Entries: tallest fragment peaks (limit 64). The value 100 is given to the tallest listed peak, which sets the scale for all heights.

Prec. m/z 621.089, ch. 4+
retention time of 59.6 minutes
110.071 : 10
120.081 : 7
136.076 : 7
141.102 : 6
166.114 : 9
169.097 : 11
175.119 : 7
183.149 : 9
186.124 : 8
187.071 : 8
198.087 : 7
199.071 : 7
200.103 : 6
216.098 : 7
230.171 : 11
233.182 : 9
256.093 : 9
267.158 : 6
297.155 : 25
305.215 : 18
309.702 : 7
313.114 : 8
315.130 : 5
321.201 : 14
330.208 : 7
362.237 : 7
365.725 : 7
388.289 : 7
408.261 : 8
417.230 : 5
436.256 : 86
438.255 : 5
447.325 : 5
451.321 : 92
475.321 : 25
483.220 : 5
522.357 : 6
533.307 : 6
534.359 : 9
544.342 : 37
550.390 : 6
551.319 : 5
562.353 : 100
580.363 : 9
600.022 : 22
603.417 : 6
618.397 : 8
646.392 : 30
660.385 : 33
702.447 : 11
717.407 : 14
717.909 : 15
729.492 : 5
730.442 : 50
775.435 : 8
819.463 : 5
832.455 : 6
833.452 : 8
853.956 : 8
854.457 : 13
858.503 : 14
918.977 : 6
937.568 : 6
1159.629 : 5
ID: (tmtpro)-MPIEGSENPERPFLEK(tmtpro) [0.99]
Molecular formula: C98[13C]14H179N23[15N]4O33S
Calculated mass: 2480.3230 Da
Share of listed intensity explained: 51%
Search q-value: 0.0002
Species: Homo sapiens
Ions assigned:
120.081,immonium F
187.071,EG internal
305.215,tag ion
408.261,a1+
436.256,b1+
451.321,y1+
533.307,b2+
562.353,y2-H2O+
580.363,y2+
618.397,a3+
646.392,b3+
660.385,y8++
717.407,y9++
717.909,y9++ M+1
775.435,b4+
832.455,b5+
853.956,y12++
854.457,y12++ M+1
937.568,y5+

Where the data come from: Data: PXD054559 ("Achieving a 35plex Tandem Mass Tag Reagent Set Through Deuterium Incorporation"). This sample is of Homo sapiens origin. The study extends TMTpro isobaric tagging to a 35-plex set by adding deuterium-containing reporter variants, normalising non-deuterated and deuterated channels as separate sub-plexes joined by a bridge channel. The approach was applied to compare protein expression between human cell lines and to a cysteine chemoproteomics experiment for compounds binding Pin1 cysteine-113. Sample conditions: material: cells. Proteolysis: trypsin. Peptides were fragmented with HCD.